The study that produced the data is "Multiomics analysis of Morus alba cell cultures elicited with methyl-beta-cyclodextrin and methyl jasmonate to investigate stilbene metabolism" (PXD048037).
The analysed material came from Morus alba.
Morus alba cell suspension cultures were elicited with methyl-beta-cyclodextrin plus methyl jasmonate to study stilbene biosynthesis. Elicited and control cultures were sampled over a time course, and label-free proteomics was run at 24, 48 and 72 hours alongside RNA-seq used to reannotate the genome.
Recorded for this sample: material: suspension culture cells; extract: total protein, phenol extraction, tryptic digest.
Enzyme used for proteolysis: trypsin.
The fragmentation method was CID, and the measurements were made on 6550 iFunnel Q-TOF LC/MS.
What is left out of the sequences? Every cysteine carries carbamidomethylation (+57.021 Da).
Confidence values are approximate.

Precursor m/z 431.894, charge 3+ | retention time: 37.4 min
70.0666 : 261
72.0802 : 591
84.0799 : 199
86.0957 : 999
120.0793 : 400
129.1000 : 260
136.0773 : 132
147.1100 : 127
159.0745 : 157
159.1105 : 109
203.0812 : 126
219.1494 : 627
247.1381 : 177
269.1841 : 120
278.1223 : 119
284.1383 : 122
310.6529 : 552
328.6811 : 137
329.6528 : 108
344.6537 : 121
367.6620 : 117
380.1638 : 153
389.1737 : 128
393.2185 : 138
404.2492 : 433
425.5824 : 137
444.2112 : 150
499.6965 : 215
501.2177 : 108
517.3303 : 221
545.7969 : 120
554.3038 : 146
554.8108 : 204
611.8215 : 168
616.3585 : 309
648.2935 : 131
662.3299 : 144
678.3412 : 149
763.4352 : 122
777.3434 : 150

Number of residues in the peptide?
It has 12 residues.

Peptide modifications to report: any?
The answer is no.

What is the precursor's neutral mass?
The calculation (m/z − 1.00728) × 3 returns 1292.660 Da.

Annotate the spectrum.
147.1100 is y1+ +K; 159.1105 is y3++ +VA; 404.2492 is y4+ +S; 517.3303 is y5+ +I; 554.3038 is y10++; 611.8215 is y11++ +D; 444.2112 is b4+; 648.2935 is b6+ +GF; 777.3434 is b7+ +E; 389.1737 is b7++; 545.7969 is y10-NH3++; 380.1638 is b7-H2O++; 159.0745 is a2+; 72.0802 is imm. V; 84.0799 is imm. K-NH3; 86.0957 is imm. L/I; 120.0793 is imm. F

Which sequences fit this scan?
* ADKEGFEISVAK [99%]

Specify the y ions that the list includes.
y1, y3, y4, y5, y10 and y11.

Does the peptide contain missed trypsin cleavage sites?
The chain stayed uncut after K3, which makes 1.

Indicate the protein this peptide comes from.
dihydrolipoyl dehydrogenase (L484_007729, W9QVW5, Morus notabilis), residues 458 to 469.